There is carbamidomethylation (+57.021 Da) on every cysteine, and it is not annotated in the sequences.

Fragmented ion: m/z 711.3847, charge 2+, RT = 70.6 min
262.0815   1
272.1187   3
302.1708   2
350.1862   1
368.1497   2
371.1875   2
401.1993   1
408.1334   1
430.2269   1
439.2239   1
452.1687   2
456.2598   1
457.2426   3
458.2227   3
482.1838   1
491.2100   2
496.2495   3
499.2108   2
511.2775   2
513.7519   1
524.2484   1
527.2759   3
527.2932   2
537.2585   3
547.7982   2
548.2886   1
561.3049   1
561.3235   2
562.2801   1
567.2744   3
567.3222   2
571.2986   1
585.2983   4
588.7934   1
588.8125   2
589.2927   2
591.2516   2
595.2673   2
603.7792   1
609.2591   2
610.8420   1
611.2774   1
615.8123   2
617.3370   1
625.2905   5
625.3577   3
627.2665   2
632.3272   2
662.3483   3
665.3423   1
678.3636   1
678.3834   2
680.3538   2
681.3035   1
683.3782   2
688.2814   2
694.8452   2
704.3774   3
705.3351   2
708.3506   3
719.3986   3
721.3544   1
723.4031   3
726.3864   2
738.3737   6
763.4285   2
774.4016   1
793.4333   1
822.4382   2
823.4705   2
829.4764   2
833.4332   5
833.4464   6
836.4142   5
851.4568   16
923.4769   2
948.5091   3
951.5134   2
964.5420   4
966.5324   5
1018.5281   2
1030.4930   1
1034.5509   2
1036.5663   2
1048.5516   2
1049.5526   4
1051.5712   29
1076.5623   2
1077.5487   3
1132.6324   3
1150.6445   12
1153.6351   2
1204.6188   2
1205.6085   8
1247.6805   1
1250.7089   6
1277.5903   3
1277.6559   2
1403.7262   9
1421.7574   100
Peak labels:
272.1187	b3+
371.1875	b4+
430.2269	a5+
458.2227	b5+
567.3222	y11-NH3++
571.2986	b6+
833.4464	y8-H2O+
851.4568	y8+
964.5420	y9+
1034.5509	y10-NH3+
1051.5712	y10+
1132.6324	y11-H2O+
1150.6445	y11+
1204.6188	b12+
1247.6805	y12+
1421.7574	parent+
ID: SSPVSLSQFSLAAK
Confidence: high
Modifications: none
Elemental formula: C63H104N16O21
Error: -0.9 ppm
Bond coverage: 6 of 13
Order not shown by the fragments: S7-A12, A13-K14

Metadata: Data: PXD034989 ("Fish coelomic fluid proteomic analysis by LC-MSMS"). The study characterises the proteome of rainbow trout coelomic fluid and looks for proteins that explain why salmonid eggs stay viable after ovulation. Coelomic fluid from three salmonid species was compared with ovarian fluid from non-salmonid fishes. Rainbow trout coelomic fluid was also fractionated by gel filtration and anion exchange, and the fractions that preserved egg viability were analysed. The digestion used trypsin. The data come from timsTOF Pro.